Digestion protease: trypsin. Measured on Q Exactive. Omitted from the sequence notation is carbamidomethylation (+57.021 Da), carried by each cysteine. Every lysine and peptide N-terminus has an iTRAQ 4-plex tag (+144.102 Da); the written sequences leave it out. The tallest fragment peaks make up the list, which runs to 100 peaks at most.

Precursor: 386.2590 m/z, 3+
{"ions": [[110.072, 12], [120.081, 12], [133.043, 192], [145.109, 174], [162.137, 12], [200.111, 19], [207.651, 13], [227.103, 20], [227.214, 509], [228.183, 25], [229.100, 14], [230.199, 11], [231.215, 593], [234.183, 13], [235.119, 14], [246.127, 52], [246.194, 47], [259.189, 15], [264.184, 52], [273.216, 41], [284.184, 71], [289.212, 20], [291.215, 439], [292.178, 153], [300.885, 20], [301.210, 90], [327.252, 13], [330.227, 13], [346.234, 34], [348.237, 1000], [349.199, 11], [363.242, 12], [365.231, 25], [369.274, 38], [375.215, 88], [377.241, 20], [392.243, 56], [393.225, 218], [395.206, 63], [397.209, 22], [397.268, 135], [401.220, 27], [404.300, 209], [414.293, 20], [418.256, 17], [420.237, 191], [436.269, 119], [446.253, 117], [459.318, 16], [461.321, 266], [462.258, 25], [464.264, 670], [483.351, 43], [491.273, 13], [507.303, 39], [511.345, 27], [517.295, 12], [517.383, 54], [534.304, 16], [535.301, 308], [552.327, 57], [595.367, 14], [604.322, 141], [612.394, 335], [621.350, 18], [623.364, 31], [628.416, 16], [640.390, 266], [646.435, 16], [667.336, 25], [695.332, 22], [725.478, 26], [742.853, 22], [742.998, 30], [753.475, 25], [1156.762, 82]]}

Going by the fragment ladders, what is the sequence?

Since the precursor at m/z 386.2590 has charge 3+, its neutral mass is 1155.755 Da.

y series, C-terminal end first, starting from the mass of water plus a proton (19.018):
y1 291.215: +272.197 = K(+144.10)
y2 404.300: +113.085 = L/I
y3 517.383: +113.083 = L/I
MH+ exceeds the last y ion by 639.38, corresponding to an unread stretch

b ladder, starting at 1.007 for a proton, read from the N-terminus:
b1 301.210: +300.203 = R with the terminal +144.10
b2 414.293: +113.083 = L/I
b3 511.345: +97.052 = P
b4 640.390: +129.045 = E
b5 753.475: +113.085 = L/I
(MH+ - H2O) less the final b ion: 385.28 = a mass that would fit K(+144.10) + L/I

RIPELLK is the matched peptide, and its calculated mass is 1155.758 Da. The steps do not tell L from I, so the letters chosen there are not shown by the ladders.

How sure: high
Interpreted peaks:
whole tag 145.11
b2^2 207.65
a1 273.22
y1 291.22
b1 301.21
y5-H2O^2 363.24
b5^2 377.24
b2-NH3 397.27
y2 404.30
b2 414.29
a3 483.35
b3 511.35
y3 517.38
a4 612.39
b4-NH3 623.36
y4-H2O 628.42
b4 640.39
a5 725.48
b5 753.48
precursor 1156.76
Probable co-eluting peptide: FTAACLGK, charge 3, m/z 385.89; its peaks: y2 348.24, b2 393.23, y3 461.32, b3 464.26, b4 535.30, y4 621.35, b5 695.33